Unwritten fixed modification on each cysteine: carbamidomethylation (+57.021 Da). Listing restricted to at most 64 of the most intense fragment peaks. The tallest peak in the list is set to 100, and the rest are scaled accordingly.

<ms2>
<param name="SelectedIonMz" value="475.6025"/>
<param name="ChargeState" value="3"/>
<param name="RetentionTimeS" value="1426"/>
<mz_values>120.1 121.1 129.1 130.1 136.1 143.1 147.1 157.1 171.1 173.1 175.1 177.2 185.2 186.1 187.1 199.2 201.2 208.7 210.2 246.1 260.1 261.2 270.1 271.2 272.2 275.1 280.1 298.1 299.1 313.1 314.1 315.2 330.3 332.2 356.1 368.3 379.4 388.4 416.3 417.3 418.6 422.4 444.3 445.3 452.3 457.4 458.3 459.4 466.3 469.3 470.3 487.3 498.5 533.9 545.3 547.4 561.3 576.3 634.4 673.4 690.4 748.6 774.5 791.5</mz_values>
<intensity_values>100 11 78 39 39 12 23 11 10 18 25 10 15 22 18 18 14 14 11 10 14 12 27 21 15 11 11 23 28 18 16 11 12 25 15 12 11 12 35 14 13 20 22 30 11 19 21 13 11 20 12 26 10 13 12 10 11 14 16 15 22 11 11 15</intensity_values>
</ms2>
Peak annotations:
| m/z | ion |
|---|---|
| 147.1 | y1 |
| 332.2 | y3 |
| 445.3 | y4 |
| 690.4 | y6 |
| 791.5 | y7 |
| 186.1 | b2 |
| 487.3 | b5 |
| 634.4 | b6 |
| 368.3 | b7^2 |
| 547.4 | b10^2 |
| 129.1 | y1-H2O |
| 469.3 | b5-H2O |
| 416.3 | b8-H2O^2 |
| 120.1 | imm F |
Peptide matches:
1. KGTSIFTNMIGKK - 0.99
PTMs: none
Molecular formula: C63H109N17O18S
Theoretical neutral mass: 1423.7857 Da
Bond coverage: 7 of 12
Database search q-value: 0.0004
Protein match: Metalloprotease TldD homolog (tldD, P57478)
Location: 278-290
Order not shown by the fragments: K1-G2, T3-I5, N8-M9, G11-K12

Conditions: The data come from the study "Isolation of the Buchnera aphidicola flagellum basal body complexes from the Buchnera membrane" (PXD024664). The material is from Buchnera aphidicola str. APS (Acyrthosiphon pisum). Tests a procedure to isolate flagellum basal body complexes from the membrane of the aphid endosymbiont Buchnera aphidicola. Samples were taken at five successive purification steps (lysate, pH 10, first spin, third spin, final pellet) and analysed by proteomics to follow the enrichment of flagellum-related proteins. For digestion, trypsin was used. MS used: Orbitrap Fusion. Fragments were measured at unit resolution, so match them within 0.5 m/z.